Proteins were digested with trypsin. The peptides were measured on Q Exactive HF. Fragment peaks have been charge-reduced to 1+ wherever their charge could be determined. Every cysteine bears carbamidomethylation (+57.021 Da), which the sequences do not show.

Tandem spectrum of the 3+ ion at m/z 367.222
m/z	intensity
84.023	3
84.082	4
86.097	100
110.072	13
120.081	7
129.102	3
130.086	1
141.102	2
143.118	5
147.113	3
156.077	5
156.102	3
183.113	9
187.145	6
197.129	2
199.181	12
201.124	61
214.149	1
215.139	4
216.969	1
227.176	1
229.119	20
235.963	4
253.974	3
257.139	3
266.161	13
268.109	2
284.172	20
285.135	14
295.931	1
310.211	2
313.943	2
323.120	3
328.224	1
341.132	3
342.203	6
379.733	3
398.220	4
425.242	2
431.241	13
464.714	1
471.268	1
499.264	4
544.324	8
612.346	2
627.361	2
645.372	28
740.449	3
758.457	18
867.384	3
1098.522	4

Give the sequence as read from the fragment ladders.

Neutral precursor mass: 1098.644 Da, from m/z 367.222 at charge 3+.

y series from the C-terminal end, starting value H2O + H+ (19.018):
y1 147.113: +128.095 = K
y2 284.172: +137.059 = H
y3 431.241: +147.069 = F
y4 544.324: +113.083 = L/I
y5 645.372: +101.048 = T
y6 758.457: +113.085 = L/I
MH+ minus the last y ion: 341.19 = a stretch that the mass alone does not identify

b ions, from the N-terminus, starting at a proton (1.007):
b2 229.119: +228.112 = tentatively D + L/I, or E + V, or M + P, order unknown
b3 342.203: +113.084 = L/I

The steps fix <gap 228.112>LLTLFHK, where a mass stands for residues that they leave open. Leu and Ile weigh the same, so both are written L.

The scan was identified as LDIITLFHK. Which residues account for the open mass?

LD accounts for the 228.112 gap (calc. 228.111).
Its calculated mass is 1098.644 Da, and the precursor gives 1098.644.

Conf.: 99%
Peak identities: 147.113 y1; 284.172 y2; 431.241 y3; 544.324 y4; 645.372 y5; 758.457 y6; 379.733 y6++; 229.119 b2; 342.203 b3; 129.102 y1-H2O; 130.086 y1-NH3; 266.161 y2-H2O; 627.361 y5-H2O; 740.449 y6-H2O; 201.124 a2; 187.145 internal IT-CO; 197.129 internal IT-H2O; 199.181 internal II-CO; 215.139 internal IT; 227.176 internal II; 257.139 internal FH-CO; 285.135 internal FH; 310.211 internal IIT-H2O; 328.224 internal IIT; 398.220 internal LFH; 499.264 internal TLFH; 84.082 imm. K-NH3; 86.097 imm. L/I; 110.072 imm. H; 120.081 imm. F